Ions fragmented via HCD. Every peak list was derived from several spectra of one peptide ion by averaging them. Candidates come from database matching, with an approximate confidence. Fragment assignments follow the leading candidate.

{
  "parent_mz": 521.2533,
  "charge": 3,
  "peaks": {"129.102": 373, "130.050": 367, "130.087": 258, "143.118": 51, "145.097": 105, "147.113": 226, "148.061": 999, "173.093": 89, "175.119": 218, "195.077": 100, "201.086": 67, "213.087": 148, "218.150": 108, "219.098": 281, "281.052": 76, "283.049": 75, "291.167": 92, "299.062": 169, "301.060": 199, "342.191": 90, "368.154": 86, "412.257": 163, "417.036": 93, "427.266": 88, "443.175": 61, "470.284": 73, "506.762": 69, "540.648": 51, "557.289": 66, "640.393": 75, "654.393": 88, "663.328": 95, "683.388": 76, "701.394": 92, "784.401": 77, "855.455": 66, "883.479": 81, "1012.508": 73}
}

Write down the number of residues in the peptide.
Peptide length = 14 residues.

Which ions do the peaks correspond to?
148.061: y1 +E
219.098: y2 +A
342.191: b3 +RNA
470.284: b4 +K
784.401: b7 +NEA
883.479: b8 +V
1012.508: b9 +E
506.762: b9²⁺
557.289: b10²⁺ +T
130.050: y1-H2O
201.086: y2-H2O
663.328: b12-H2O²⁺
145.097: int TA-CO
173.093: int TA

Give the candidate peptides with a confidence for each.
RNAKNEAVETETAE
Confidence: confident
Could also be: nothing close

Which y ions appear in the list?
y1 and y2.

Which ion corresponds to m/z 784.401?
m/z 784.401 corresponds to b7, i.e. the first 7 residues (RNAKNEA), charge 1+.

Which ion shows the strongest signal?
m/z 148.061 is y1: the last residue (E), charge 1+.